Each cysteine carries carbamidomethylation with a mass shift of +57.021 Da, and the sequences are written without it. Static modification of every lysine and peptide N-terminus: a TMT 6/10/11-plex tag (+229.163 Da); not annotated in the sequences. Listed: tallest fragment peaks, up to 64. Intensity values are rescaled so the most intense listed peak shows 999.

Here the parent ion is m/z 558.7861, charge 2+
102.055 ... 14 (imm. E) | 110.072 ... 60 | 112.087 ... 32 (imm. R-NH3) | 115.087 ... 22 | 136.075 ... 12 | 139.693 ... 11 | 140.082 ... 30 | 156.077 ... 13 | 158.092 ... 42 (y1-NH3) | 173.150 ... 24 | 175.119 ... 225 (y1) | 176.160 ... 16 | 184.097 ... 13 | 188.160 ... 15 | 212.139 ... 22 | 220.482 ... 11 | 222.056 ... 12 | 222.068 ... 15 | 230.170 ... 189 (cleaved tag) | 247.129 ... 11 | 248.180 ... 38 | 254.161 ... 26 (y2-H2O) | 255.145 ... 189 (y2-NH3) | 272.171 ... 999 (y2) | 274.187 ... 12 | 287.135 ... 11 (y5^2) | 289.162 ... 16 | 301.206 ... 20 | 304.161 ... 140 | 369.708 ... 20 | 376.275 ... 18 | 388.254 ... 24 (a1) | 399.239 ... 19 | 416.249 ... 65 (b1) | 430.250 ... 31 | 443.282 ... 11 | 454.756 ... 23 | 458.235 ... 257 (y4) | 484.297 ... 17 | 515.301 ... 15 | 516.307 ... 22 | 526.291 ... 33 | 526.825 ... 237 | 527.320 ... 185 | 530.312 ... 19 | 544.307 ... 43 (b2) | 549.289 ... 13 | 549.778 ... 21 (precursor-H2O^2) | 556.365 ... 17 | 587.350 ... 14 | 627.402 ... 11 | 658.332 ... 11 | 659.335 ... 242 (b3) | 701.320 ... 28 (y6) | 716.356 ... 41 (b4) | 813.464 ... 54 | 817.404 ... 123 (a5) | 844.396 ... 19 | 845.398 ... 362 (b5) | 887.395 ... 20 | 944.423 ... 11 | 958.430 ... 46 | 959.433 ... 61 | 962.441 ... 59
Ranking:
1) WQDGEPR 0.99
Mass error: +1.2 ppm
Explained intensity: 66%
Backbone bonds with an ion: 6 of 6
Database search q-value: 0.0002

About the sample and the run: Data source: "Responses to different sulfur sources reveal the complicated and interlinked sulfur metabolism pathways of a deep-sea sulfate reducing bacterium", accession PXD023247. Species sampled: Oceanidesulfovibrio marinus. The peptides result from digestion with trypsin. The instrument in this experiment was Q Exactive Plus; ions were fragmented by HCD.